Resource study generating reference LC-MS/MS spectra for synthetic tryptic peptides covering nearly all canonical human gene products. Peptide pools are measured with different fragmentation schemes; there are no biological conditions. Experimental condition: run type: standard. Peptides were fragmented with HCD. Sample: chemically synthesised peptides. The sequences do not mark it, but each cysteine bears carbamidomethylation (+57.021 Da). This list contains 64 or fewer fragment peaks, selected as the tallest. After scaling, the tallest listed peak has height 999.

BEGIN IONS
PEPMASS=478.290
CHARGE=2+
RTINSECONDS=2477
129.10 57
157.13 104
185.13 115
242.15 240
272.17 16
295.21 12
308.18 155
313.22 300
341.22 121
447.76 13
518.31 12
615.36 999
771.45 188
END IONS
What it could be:
  ALGVPFVPR - very strong
PTMs: none; Chemical formula: C46H74N12O10; Share of listed intensity explained: 96%
Fragment matches: [(272.17, "y2"), (518.31, "y4"), (615.36, "y5"), (308.18, "y5^2"), (771.45, "y7"), (185.13, "b2"), (242.15, "b3"), (341.22, "b4"), (157.13, "a2"), (313.22, "a4")]